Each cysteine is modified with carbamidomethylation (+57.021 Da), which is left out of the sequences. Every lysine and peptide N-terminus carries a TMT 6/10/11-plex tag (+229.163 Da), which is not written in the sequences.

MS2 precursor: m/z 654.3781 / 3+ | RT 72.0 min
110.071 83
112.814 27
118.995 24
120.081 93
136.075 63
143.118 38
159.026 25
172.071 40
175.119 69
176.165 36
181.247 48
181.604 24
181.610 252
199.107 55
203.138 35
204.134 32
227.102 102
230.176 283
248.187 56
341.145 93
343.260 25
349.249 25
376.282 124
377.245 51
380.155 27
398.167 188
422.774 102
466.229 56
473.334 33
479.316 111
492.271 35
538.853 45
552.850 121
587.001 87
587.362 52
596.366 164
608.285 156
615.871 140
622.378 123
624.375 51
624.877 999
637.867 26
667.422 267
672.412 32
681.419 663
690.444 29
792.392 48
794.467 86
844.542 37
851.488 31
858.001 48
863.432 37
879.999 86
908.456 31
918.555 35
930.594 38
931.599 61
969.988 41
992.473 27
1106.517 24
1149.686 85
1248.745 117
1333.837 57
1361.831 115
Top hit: AKGEIFSGLPENGIA (near certain)
Mods: only the fixed ones | Mass error: +4.6 ppm | Intensity explained: 50% | Backbone bonds with an ion: 9 of 14 | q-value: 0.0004 | Source protein: UDP-N-acetylmuramoyl-tripeptide--D-alanyl-D-alanine ligase (murF, P11880) | Organism: Escherichia coli | Precursor neutral mass: 1960.112 Da | Peptide ends: one end was not made by the enzyme | Order not fixed by the main ion series: A1-E4, P10-E11, I14-A15
Fragment assignments:
* 624.877 = b8++
* 681.419 = b9++
* 596.366 = b7++
* 615.871 = b8-H2O++
* 552.850 = b6++
* 1248.745 = b8
* 1361.831 = b9
* 479.316 = b5++
* 422.774 = b4++
* 120.081 = Imm-F
* 794.467 = b11++
* 879.999 = b13++
* 1333.837 = a9
* 587.362 = b7-H2O++
* 172.071 = internal-NG
* 844.542 = b4
* 203.138 = y2
* 672.412 = b9-H2O++
* 851.488 = b12++
* 349.249 = b3-H2O++

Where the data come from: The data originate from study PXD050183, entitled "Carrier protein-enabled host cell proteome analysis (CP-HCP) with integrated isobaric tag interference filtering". Sample from Escherichia coli. Sample conditions: strain: DH5-alpha; material: cell lysate digest; medium: LB broth. The sample was digested using trypsin. MS instrument: Orbitrap Fusion | fragmentation: HCD.